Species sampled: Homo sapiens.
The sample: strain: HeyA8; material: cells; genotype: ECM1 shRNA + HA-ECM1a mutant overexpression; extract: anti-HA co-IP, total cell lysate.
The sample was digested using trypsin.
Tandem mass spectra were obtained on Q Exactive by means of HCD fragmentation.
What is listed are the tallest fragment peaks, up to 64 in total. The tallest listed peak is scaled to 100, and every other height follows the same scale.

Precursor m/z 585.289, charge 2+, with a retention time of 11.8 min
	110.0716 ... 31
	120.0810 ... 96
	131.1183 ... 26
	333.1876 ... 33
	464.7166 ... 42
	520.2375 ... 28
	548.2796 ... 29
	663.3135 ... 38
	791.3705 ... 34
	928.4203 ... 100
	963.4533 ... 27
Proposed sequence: QLHSSPGNSSR
How sure: fairly confident, 90%
Close rivals: none close
Explained intensity: 49%
Bond coverage: 3 of 10
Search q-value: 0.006
Observed mass: 1168.563 Da
Assigned peaks:
y5 520.24
y8 791.37
y9 928.42
y9(2+) 464.72
imm(H) 110.07